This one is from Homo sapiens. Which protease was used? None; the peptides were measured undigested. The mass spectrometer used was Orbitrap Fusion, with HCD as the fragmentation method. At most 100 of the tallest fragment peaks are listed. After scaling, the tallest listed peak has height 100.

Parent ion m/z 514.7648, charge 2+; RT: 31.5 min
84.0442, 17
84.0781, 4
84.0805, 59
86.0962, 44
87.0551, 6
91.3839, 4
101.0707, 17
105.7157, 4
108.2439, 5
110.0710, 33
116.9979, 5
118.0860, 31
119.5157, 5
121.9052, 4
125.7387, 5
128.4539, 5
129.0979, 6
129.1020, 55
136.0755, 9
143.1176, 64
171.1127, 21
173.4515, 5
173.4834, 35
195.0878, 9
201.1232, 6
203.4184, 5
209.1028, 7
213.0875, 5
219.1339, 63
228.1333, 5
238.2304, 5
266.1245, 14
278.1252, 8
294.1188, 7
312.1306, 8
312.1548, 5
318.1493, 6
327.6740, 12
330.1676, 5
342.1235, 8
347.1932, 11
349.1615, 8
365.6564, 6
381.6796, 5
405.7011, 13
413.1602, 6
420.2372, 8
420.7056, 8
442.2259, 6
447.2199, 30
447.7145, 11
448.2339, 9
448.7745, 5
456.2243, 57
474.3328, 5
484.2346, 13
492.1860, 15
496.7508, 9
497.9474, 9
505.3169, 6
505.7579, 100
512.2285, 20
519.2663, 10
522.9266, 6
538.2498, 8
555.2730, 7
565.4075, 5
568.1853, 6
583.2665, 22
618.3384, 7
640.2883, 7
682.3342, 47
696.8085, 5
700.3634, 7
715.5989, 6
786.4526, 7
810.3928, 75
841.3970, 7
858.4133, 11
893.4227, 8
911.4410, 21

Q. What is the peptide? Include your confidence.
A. GIM[Oxidation]GHAVQTV (very high, 99%)

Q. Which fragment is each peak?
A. prec-H2O++ = 505.7579; b8+ = 810.3928; a2+ = 143.1176; y2+ = 219.1339; b9++ = 456.2243; b7+ = 682.3342; imm L/I = 86.0962; imm H = 110.0710; y1+ = 118.0860; b9-H2O++ = 447.2199; b6+ = 583.2665; b2+ = 171.1127; b9+ = 911.4410; b5+ = 512.2285; imm Q-NH3 = 84.0442; imm Q = 101.0707; internal-GHA = 266.1245; b8++ = 405.7011; a5+ = 484.2346; y8+ = 858.4133; y3+ = 347.1932; b9-NH3++ = 447.7145; b6-CH4SO+ = 519.2663; internal-GH = 195.0878; b5-CH4SO+ = 448.2339; y8-H2O++ = 420.7056; internal-M[Oxidation]GH = 342.1235; b9-H2O+ = 893.4227; b7-CH4SO+ = 618.3384; internal-HA = 209.1028; a6+ = 555.2730; y2-H2O+ = 201.1232; internal-M[Oxidation]GHA = 413.1602; b3+ = 318.1493; y3-NH3+ = 330.1676; internal-VQ = 228.1333

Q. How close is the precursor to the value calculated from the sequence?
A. A theoretical m/z of 514.7633 puts the error at +2.9 ppm.

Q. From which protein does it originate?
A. Gem-associated protein 6 (GEMIN6, Q8WXD5), residues 59 to 68.